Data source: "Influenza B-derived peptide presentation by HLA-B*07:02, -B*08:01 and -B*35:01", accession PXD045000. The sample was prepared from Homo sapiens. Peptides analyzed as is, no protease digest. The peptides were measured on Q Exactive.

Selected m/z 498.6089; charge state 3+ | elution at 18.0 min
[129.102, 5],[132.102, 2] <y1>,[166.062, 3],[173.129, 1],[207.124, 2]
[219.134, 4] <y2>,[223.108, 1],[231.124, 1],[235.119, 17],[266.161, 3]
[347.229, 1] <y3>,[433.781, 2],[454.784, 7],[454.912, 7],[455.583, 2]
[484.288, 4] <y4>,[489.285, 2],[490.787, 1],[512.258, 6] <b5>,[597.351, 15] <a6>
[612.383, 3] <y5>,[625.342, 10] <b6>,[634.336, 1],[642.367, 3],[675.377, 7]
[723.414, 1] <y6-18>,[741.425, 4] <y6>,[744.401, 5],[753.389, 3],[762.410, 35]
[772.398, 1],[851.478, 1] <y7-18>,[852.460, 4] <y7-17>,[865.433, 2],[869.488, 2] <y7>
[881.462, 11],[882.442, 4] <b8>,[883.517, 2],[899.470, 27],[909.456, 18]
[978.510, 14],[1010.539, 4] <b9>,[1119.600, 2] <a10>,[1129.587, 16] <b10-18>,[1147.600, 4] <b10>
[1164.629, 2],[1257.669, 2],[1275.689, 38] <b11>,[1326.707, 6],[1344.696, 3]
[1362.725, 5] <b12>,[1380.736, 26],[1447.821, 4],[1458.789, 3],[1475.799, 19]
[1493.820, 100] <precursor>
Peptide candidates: {"SPRNGLQEKHKSL": "99%"}
Formula: C63H108N22O20
Intensity explained: 48%
Species: Homo sapiens